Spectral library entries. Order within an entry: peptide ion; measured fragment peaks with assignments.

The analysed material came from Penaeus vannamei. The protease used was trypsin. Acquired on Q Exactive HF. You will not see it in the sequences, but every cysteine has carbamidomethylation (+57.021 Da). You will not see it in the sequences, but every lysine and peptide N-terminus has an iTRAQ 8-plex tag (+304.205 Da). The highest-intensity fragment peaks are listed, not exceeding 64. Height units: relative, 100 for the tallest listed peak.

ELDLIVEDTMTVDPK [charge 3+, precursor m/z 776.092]
<peaks>
pico 101.108 intens. 8
pico 102.055 intens. 9 (immonium E)
pico 104.053 intens. 7 (immonium M)
pico 110.072 intens. 11
pico 130.065 intens. 8
pico 136.075 intens. 10
pico 139.086 intens. 10
pico 141.092 intens. 19
pico 143.101 intens. 11
pico 145.099 intens. 17
pico 147.110 intens. 19
pico 149.116 intens. 11
pico 159.091 intens. 36
pico 160.088 intens. 6
pico 169.097 intens. 6
pico 175.119 intens. 14
pico 201.182 intens. 26
pico 203.183 intens. 17
pico 205.191 intens. 8
pico 219.192 intens. 31
pico 219.417 intens. 6
pico 221.194 intens. 19
pico 223.199 intens. 8
pico 229.117 intens. 11
pico 253.079 intens. 34
pico 274.687 intens. 10 (y2 2+)
pico 305.207 intens. 35
pico 328.113 intens. 6
pico 354.165 intens. 7
pico 372.176 intens. 15
pico 376.242 intens. 10
pico 390.296 intens. 9
pico 418.291 intens. 78
pico 434.252 intens. 15 (b1)
pico 436.251 intens. 21
pico 444.767 intens. 9
pico 451.315 intens. 36 (y1)
pico 461.299 intens. 8
pico 494.304 intens. 6
pico 506.325 intens. 6
pico 523.311 intens. 9
pico 531.374 intens. 43
pico 547.355 intens. 6
pico 548.369 intens. 100 (y2)
pico 637.387 intens. 11
pico 644.459 intens. 21
pico 662.363 intens. 28 (b3)
pico 663.386 intens. 19 (y3)
pico 667.364 intens. 7
pico 677.391 intens. 8
pico 704.425 intens. 6
pico 731.361 intens. 33
pico 732.347 intens. 13
pico 747.456 intens. 9
pico 748.459 intens. 13
pico 758.358 intens. 7
pico 762.461 intens. 7 (y4)
pico 849.460 intens. 6
pico 863.507 intens. 8 (y5)
pico 888.532 intens. 40 (b5)
pico 987.602 intens. 16 (b6)
pico 1035.551 intens. 19
pico 1116.647 intens. 6 (b7)
pico 1231.673 intens. 9 (b8)
</peaks>
ID confidence: 99%

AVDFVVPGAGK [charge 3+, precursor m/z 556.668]
<peaks>
pico 127.087 intens. 7 (int PG-CO)
pico 143.099 intens. 12
pico 145.099 intens. 12
pico 145.109 intens. 6
pico 147.109 intens. 13
pico 155.081 intens. 36 (int PG)
pico 160.087 intens. 5
pico 163.110 intens. 4
pico 169.133 intens. 5 (int VP-CO)
pico 173.128 intens. 7
pico 197.129 intens. 4 (int VP)
pico 198.123 intens. 3
pico 201.122 intens. 4
pico 201.182 intens. 20
pico 203.184 intens. 3
pico 219.192 intens. 22
pico 226.118 intens. 16 (int PGA)
pico 228.133 intens. 3
pico 229.182 intens. 3
pico 253.079 intens. 8
pico 266.149 intens. 4
pico 283.139 intens. 6 (int PGAG)
pico 284.158 intens. 4
pico 295.675 intens. 5
pico 299.171 intens. 3
pico 305.209 intens. 15 (whole tag)
pico 316.161 intens. 3
pico 358.221 intens. 4
pico 366.725 intens. 5
pico 367.227 intens. 96 (y5 2+)
pico 369.208 intens. 3
pico 375.245 intens. 3
pico 376.247 intens. 28 (b1)
pico 386.182 intens. 6
pico 394.137 intens. 3
pico 400.200 intens. 3
pico 416.762 intens. 4 (y6 2+)
pico 418.213 intens. 3
pico 418.290 intens. 26
pico 429.246 intens. 3
pico 447.320 intens. 3 (a2)
pico 451.315 intens. 17 (y1)
pico 475.315 intens. 20 (b2)
pico 487.221 intens. 9
pico 497.252 intens. 7
pico 508.337 intens. 35 (y2)
pico 512.268 intens. 3
pico 515.263 intens. 7
pico 579.374 intens. 25 (y3)
pico 584.367 intens. 9
pico 589.344 intens. 8
pico 590.342 intens. 91 (b3)
pico 602.376 intens. 10
pico 635.394 intens. 4
pico 636.395 intens. 57 (y4)
pico 709.416 intens. 15 (a4)
pico 732.444 intens. 5
pico 733.448 intens. 82 (y5)
pico 736.411 intens. 7
pico 737.411 intens. 100 (b4)
pico 808.484 intens. 11 (a5)
pico 835.486 intens. 5
pico 836.480 intens. 75 (b5)
pico 935.549 intens. 19 (b6)
</peaks>
ID confidence: 99%